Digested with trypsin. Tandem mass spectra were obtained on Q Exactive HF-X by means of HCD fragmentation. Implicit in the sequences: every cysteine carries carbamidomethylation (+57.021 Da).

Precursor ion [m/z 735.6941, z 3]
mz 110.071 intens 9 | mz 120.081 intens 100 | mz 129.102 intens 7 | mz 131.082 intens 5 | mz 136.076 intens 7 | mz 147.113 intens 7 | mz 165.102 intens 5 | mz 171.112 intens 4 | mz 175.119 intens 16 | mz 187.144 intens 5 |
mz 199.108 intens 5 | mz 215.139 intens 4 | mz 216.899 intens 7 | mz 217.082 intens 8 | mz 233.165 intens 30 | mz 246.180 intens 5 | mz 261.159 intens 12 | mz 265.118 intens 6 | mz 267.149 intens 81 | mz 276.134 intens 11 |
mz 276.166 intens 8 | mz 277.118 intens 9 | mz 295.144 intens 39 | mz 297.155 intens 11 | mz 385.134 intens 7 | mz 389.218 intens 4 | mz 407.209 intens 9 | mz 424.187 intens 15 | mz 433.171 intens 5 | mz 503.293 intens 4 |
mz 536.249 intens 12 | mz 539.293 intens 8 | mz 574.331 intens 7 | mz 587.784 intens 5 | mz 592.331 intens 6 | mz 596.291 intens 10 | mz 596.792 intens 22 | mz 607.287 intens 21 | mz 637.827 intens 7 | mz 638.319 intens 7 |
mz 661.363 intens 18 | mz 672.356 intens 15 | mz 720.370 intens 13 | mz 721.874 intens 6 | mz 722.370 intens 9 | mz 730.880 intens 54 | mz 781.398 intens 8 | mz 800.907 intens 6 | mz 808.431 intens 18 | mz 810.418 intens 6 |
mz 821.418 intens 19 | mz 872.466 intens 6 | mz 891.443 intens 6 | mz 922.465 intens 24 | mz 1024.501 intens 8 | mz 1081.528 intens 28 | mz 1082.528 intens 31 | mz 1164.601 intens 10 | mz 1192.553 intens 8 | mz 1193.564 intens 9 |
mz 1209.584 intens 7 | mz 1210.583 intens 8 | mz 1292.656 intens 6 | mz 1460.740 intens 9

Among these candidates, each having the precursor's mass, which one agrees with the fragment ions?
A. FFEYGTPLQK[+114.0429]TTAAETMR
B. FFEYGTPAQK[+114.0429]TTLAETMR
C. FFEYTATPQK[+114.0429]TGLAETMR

B, i.e. FFEYGTPAQK[+114.0429]TTLAETMR.

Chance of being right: 99%
Annotated peaks: 120.081 is F immonium; 136.076 is Y immonium; 171.112 is internal TP-CO; 175.119 is y1; 187.144 is internal TL-CO; 199.108 is internal TP; 215.139 is internal TL; 267.149 is a2; 277.118 is internal FE; 295.144 is b2; 297.155 is internal PAQ; 407.209 is y3; 424.187 is b3; 433.171 is internal AETM; 536.249 is y4; 539.293 is internal PAQK[+114.0429]; 607.287 is y5; 637.827 is y10-H2O 2+; 638.319 is y10-NH3 2+; 720.370 is y6; 721.874 is y12-H2O 2+; 722.370 is y12-NH3 2+; 730.880 is y12 2+; 781.398 is y13 2+; 800.907 is y14-H2O 2+; 821.418 is y7; 891.443 is y15 2+; 922.465 is y8; 1164.601 is y9; 1292.656 is y10; 1460.740 is y12